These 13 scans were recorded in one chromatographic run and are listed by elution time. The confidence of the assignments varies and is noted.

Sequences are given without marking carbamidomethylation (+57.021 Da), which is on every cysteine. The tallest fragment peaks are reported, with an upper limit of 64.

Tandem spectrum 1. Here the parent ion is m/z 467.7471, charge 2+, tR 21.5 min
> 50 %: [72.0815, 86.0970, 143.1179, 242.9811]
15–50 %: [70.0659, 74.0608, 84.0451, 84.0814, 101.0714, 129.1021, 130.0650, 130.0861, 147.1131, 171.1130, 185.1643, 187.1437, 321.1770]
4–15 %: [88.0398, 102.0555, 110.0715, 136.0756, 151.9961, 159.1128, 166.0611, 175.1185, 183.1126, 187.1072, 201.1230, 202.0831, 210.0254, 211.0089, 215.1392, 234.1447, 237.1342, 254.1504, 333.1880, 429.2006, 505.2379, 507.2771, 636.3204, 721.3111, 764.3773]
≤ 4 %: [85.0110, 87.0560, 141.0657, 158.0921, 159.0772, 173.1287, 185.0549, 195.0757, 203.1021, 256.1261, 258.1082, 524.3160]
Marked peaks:
* 72.0815 = immonium V
* 84.0451 = immonium E-H2O
* 84.0814 = immonium K-NH3
* 101.0714 = immonium Q
* 102.0555 = immonium E
* 129.1021 = y1-H2O
* 130.0861 = y1-NH3
* 143.1179 = a2
* 147.1131 = y1
* 171.1130 = b2
* 234.1447 = y2
* 321.1770 = y3
* 507.2771 = y5
* 636.3204 = y6
* 764.3773 = y7
Peptide matches:
1. AVQESVSSK, 0.99
Formula: C38H67N11O16

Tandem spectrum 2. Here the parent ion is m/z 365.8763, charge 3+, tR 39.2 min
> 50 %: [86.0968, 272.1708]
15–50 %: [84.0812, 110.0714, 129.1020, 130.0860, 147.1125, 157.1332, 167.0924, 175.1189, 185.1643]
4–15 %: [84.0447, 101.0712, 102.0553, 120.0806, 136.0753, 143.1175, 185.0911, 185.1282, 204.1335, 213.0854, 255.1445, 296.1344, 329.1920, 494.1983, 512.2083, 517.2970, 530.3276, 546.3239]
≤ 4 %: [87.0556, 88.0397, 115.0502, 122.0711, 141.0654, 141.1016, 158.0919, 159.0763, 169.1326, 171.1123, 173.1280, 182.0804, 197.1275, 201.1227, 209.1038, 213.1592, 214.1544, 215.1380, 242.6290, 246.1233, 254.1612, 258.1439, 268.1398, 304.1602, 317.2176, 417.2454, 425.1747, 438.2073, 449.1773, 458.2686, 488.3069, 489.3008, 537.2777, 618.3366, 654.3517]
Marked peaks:
* 84.0447 = immonium E-H2O
* 84.0812 = immonium K-NH3
* 86.0968 = immonium L/I
* 102.0553 = immonium E
* 110.0714 = immonium H
* 129.1020 = y1-H2O
* 130.0860 = y1-NH3
* 147.1125 = y1
* 185.1643 = a2
* 213.1592 = b2
* 258.1439 = y2-H2O
* 296.1344 = int(SAH)
* 517.2970 = y5
* 654.3517 = y6
Peptide matches:
1. LVASAHAVAEK, 0.90
Formula: C48H82N14O15

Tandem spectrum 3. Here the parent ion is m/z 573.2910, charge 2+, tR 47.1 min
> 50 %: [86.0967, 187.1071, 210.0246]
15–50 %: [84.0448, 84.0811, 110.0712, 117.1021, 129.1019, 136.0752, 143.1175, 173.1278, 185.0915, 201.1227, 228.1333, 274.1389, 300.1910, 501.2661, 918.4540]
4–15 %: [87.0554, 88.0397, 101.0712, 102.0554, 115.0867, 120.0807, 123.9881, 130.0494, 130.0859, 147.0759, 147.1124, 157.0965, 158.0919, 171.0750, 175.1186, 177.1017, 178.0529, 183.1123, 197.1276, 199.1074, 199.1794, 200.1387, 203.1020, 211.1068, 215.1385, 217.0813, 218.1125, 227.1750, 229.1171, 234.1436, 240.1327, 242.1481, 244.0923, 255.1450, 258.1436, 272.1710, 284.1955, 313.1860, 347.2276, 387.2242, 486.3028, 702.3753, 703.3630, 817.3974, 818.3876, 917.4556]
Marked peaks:
* 84.0448 = immonium E-H2O
* 84.0811 = immonium K-NH3
* 86.0967 = immonium L/I
* 88.0397 = immonium D
* 101.0712 = immonium Q
* 102.0554 = immonium E
* 129.1019 = y1-H2O
* 130.0859 = y1-NH3
* 147.1124 = y1
* 201.1227 = a2
* 211.1068 = b2-H2O
* 229.1171 = b2
* 258.1436 = y2-NH3
* 300.1910 = a3
* 501.2661 = y4
* 703.3630 = y6
* 818.3876 = y7
* 917.4556 = y8
Peptide matches:
1. LDVDTTPEQK, 0.90
Formula: C48H80N12O20

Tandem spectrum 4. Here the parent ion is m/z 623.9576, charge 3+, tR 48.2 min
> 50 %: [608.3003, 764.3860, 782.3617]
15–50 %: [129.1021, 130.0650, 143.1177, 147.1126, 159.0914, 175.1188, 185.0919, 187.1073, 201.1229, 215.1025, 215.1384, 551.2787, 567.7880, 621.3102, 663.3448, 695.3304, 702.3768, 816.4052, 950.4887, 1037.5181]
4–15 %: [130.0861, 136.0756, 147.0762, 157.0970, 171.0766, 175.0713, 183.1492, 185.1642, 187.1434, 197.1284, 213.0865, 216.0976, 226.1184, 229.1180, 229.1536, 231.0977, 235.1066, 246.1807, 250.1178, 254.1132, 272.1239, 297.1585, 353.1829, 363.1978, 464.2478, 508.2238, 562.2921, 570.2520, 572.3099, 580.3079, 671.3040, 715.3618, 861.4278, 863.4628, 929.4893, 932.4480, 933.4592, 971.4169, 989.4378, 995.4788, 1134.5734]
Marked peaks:
* 159.0914 = immonium W
* 175.1188 = y1
* 363.1978 = y3
* 464.2478 = y4
* 551.2787 = y5
* 570.2520 = b5-H2O
* 608.3003 = y6
* 671.3040 = b6-H2O
* 695.3304 = y7
* 782.3617 = y8
* 971.4169 = b9-H2O
* 989.4378 = b9
* 995.4788 = y11
Peptide matches:
1. ESNKETWGGVSSGSTSTR, 0.99
Formula: C75H120N24O32
Probably co-isolated: IPSSVTTSSNVR (2+), giving y5 562.2921, y6 663.3448, y7 764.3860, y8 863.4628, y9 950.4887, y10 1037.5181, y11 1134.5734

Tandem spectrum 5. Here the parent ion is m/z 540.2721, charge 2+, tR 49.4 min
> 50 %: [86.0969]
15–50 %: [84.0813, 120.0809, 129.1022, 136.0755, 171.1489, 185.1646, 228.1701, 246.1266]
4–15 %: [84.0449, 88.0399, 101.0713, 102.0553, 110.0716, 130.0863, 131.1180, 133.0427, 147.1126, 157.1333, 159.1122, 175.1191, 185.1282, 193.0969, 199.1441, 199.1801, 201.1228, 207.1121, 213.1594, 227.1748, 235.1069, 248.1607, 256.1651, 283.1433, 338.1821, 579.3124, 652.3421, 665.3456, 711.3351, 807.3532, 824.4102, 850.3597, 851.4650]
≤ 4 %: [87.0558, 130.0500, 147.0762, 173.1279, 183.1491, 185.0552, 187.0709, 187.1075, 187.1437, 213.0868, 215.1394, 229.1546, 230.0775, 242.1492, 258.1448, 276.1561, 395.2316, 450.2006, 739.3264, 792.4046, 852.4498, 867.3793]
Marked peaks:
* 84.0449 = immonium Q-NH3
* 84.0813 = immonium K-NH3
* 86.0969 = immonium L/I
* 87.0558 = immonium N
* 88.0399 = immonium D
* 101.0713 = immonium Q
* 120.0809 = immonium F
* 129.1022 = y1-H2O
* 130.0863 = y1-NH3
* 147.1126 = y1
* 185.1646 = a2
* 213.1594 = b2
* 248.1607 = y2
* 395.2316 = y3
* 739.3264 = y6
* 850.3597 = y7-NH3
* 867.3793 = y7
Peptide matches:
1. VLQNDDFTK, 0.98
Formula: C47H74N12O17

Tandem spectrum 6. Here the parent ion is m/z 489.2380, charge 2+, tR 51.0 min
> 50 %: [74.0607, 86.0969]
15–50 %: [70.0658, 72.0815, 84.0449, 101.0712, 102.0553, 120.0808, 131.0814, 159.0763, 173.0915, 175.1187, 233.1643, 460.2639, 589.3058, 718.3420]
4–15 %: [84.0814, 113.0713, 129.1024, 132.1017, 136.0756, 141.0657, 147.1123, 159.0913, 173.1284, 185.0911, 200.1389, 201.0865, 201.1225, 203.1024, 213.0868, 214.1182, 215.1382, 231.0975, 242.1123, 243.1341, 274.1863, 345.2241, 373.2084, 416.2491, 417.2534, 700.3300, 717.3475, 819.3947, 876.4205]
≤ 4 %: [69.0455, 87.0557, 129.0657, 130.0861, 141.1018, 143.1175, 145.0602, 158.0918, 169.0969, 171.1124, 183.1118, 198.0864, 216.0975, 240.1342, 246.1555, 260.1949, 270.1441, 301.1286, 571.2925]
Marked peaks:
* 72.0815 = immonium V
* 74.0607 = a1
* 84.0449 = immonium E-H2O
* 102.0553 = immonium E
* 131.0814 = a2
* 141.0657 = b2-H2O
* 158.0918 = y1-NH3
* 159.0763 = b2
* 159.0913 = immonium W
* 175.1187 = y1
* 203.1024 = int(TE-CO)
* 213.0868 = int(TE-H2O)
* 231.0975 = int(TE)
* 242.1123 = b3-H2O
* 274.1863 = y2
* 460.2639 = y3
* 571.2925 = y4-H2O
* 589.3058 = y4
* 700.3300 = y5-H2O
* 718.3420 = y5
* 819.3947 = y6
* 876.4205 = y7
Peptide matches:
1. TGTEEWVR, 0.99
Formula: C42H64N12O15

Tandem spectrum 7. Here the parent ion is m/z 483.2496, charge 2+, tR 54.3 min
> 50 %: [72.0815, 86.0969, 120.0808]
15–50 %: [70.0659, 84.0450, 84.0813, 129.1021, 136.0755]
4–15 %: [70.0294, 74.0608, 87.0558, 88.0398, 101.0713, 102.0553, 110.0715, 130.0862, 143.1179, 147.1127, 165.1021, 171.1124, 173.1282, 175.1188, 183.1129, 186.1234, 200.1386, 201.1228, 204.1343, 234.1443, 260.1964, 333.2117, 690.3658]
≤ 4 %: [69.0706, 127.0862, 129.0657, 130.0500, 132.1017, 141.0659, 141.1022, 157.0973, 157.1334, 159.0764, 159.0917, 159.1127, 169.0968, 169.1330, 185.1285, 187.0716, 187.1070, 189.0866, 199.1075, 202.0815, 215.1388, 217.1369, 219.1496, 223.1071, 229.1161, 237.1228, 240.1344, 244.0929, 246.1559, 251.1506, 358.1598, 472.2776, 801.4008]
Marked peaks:
* 72.0815 = immonium V
* 84.0450 = immonium E-H2O
* 84.0813 = immonium K-NH3
* 86.0969 = immonium L/I
* 88.0398 = immonium D
* 101.0713 = immonium Q
* 102.0553 = immonium E
* 120.0808 = immonium F
* 129.1021 = y1-H2O
* 130.0862 = y1-NH3
* 147.1127 = y1
* 159.1127 = int(VS-CO)
* 169.0968 = int(VS-H2O)
* 187.1070 = int(VS)
* 201.1228 = int(DI-CO)
* 229.1161 = int(DI)
* 234.1443 = y2
* 244.0929 = int(QD)
* 333.2117 = y3
* 358.1598 = int(DIE)
* 690.3658 = y6
* 801.4008 = y7-NH3
Peptide matches:
1. FQDIEVSK, 0.75

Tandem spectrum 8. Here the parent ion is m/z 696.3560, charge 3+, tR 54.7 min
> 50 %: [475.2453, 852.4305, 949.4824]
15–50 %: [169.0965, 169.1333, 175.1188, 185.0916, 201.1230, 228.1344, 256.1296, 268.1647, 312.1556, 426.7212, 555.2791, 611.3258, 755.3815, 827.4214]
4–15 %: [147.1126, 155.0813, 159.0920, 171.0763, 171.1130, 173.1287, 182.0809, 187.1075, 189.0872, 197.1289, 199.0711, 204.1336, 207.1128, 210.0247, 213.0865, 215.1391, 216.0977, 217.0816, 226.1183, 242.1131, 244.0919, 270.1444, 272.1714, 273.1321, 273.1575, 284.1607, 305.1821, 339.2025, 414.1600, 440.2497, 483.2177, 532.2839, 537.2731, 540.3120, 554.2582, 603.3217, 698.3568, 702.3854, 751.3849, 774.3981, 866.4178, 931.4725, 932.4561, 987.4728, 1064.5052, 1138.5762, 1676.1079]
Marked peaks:
* 175.1188 = y1
* 242.1131 = a3
* 603.3217 = int(PVRSY)
* 852.4305 = b8
* 931.4725 = b9-H2O
* 949.4824 = b9
* 1138.5762 = y9
Peptide matches:
1. DGPVLLPCPVRSYHASYR, 0.60

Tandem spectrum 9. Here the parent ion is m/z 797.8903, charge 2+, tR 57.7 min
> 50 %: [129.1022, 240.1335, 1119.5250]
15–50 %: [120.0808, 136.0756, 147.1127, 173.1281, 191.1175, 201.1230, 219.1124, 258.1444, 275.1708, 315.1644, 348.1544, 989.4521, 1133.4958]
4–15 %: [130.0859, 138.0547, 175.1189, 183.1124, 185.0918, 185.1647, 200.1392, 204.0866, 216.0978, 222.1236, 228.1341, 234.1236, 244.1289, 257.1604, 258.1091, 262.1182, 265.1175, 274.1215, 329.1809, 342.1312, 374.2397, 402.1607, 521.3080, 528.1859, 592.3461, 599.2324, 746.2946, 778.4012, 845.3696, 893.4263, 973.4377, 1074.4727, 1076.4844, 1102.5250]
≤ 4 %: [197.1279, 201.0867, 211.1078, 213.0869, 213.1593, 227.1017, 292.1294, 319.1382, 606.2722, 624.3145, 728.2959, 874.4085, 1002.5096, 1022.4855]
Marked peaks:
* 120.0808 = immonium F
* 129.1022 = y1-H2O
* 130.0859 = y1-NH3
* 147.1127 = y1
* 191.1175 = a2
* 219.1124 = b2
* 257.1604 = y2-H2O
* 258.1091 = int(GEA)
* 258.1444 = y2-NH3
* 275.1708 = y2
* 329.1809 = int(AEK)
* 342.1312 = int(PED)
* 348.1544 = b3
* 374.2397 = y3
* 521.3080 = y4
* 592.3461 = y5
* 599.2324 = int(PEDGEA)
* 624.3145 = y11(2+)
* 778.4012 = y7
* 893.4263 = y8
* 1022.4855 = y9
* 1074.4727 = b10
* 1119.5250 = y10
Peptide matches:
1. FAEKPEDGEAFVQK, 0.99
Formula: C72H107N17O24

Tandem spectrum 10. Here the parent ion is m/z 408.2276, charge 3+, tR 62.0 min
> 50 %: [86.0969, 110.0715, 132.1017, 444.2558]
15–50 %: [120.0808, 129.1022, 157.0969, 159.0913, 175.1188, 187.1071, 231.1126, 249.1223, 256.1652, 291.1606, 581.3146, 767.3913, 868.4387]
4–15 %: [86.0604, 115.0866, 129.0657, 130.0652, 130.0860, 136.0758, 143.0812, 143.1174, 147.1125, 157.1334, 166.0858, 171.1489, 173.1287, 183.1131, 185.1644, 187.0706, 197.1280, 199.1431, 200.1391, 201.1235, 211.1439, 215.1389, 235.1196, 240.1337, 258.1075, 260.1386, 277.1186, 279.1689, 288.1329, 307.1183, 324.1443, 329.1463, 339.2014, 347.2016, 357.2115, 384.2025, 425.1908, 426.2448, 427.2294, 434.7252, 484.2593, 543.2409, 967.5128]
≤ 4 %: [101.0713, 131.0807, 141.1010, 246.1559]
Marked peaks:
* 110.0715 = immonium H
* 129.1022 = a2
* 157.0969 = b2
* 159.0913 = immonium W
* 171.1489 = int(VV-CO)
* 173.1287 = int(VT-CO)
* 175.1188 = y1
* 183.1131 = int(VT-H2O)
* 199.1431 = int(VV)
* 201.1235 = int(VT)
* 235.1196 = int(HP)
* 246.1559 = y2
* 256.1652 = b3
* 260.1386 = int(TW-CO)
* 288.1329 = int(TW)
* 291.1606 = y5(2+)
* 324.1443 = int(WH)
* 347.2016 = y3
* 357.2115 = int(GVVT)
* 384.2025 = y6(2+)
* 425.1908 = int(TWH)
* 426.2448 = y4-H2O
* 427.2294 = y4-NH3
* 434.7252 = y7(2+)
* 444.2558 = y4
* 484.2593 = y8(2+)
* 581.3146 = y5
* 767.3913 = y6
* 868.4387 = y7
* 967.5128 = y8
Peptide matches:
1. VGVVTWHPTAR, 0.99
Formula: C56H87N17O14

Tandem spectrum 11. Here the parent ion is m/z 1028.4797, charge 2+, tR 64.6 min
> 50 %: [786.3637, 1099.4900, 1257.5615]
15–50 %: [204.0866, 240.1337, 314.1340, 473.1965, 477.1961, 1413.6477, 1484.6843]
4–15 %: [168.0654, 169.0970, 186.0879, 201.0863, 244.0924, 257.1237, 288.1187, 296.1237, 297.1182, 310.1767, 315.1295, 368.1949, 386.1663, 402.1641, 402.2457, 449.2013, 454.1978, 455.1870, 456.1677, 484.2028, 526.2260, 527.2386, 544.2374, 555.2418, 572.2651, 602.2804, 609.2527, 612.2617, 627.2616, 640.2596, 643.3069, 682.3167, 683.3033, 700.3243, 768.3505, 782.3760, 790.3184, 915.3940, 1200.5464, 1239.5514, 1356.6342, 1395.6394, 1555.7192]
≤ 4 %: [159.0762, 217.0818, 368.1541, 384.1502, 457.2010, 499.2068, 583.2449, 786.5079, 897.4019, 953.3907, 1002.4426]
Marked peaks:
* 159.0762 = int(SA)
* 169.0970 = b2-H2O
* 186.0879 = int(NA)
* 201.0863 = int(AE)
* 217.0818 = int(SE)
* 240.1337 = b3-H2O
* 244.0924 = int(EN)
* 257.1237 = int(NAA)
* 288.1187 = int(SAE)
* 296.1237 = int(PSE-H2O)
* 297.1182 = int(AEN-H2O)
* 310.1767 = y2
* 314.1340 = int(PSE)
* 315.1295 = int(AEN)
* 386.1663 = int(AENA)
* 402.1641 = int(SAEN)
* 477.1961 = int(PSEY)
* 484.2028 = b5-NH3
* 555.2418 = b6-NH3
* 572.2651 = b6
* 602.2804 = y4
* 627.2616 = int(PSEPSE)
* 640.2596 = int(PSEYY)
* 643.3069 = b7
* 682.3167 = b8-H2O
* 683.3033 = b8-NH3
* 700.3243 = b8
* 768.3505 = y6-H2O
* 786.3637 = y6
* 897.4019 = y7-H2O
* 1002.4426 = y8
* 1099.4900 = y9
* 1200.5464 = y10
* 1239.5514 = y11-H2O
* 1257.5615 = y11
* 1356.6342 = y12
* 1395.6394 = y13-H2O
* 1413.6477 = y13
* 1484.6843 = y14
* 1555.7192 = y15
Peptide matches:
1. VSAENAAGVGTPSEPSEYYK, 0.99
Formula: C89H134N22O34

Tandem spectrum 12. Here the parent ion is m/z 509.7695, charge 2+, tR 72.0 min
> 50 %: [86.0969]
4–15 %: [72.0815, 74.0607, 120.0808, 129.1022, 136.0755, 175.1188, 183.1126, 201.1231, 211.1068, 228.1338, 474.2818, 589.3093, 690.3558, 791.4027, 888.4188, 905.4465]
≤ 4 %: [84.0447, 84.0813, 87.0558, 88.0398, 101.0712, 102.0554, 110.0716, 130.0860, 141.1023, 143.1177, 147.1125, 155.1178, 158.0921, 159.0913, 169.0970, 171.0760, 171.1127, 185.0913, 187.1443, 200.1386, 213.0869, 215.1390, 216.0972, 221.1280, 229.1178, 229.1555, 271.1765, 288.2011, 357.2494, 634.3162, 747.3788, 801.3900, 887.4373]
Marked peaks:
* 74.0607 = immonium T
* 86.0969 = immonium L/I
* 87.0558 = immonium N
* 88.0398 = immonium D
* 158.0921 = y1-NH3
* 159.0913 = immonium W
* 175.1188 = y1
* 200.1386 = a2
* 211.1068 = b2-NH3
* 216.0972 = int(NT)
* 228.1338 = b2
* 271.1765 = y2-NH3
* 288.2011 = y2
* 474.2818 = y3
* 589.3093 = y4
* 690.3558 = y5
* 791.4027 = y6
* 887.4373 = y7-H2O
* 888.4188 = y7-NH3
* 905.4465 = y7
Peptide matches:
1. INTTDWIR, 0.99
Formula: C45H71N13O14

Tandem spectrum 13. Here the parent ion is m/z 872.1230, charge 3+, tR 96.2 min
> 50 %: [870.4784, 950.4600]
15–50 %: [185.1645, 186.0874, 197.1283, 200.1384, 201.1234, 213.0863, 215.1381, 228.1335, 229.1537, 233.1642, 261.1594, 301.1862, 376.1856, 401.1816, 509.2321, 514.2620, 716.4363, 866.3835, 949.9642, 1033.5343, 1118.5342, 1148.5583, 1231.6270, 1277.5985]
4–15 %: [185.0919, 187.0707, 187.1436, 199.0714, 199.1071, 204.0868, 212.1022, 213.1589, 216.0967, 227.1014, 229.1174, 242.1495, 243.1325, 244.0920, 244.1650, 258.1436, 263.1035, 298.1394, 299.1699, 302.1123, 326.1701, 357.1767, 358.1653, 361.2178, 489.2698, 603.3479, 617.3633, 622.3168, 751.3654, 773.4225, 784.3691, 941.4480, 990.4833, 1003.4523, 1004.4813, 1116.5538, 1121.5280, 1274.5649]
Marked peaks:
* 298.1394 = int(PEA)
* 299.1699 = int(ANL)
* 326.1701 = b3-NH3
* 357.1767 = int(NLE)
* 361.2178 = y3
* 376.1856 = int(DFI)
* 489.2698 = int(DFII)
* 509.2321 = int(PPEAN)
* 603.3479 = b5
* 622.3168 = int(PPEANL)
* 716.4363 = b6
* 773.4225 = y7
* 870.4784 = y8
* 941.4480 = y17-NH3(2+)
* 949.9642 = y17(2+)
* 950.4600 = y17(2+) 13C
* 1033.5343 = y9
* 1148.5583 = y10
* 1277.5985 = y11
Peptide matches:
1. VKDFIIPPEANLEDYPNGQISVR, 0.90
Formula: C118H184N30O37

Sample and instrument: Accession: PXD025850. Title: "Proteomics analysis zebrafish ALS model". The material is from Danio rerio. Sample conditions: material: whole larvae; time: 6 days post fertilization. Proteolytic enzyme: trypsin. Recorded on Q Exactive.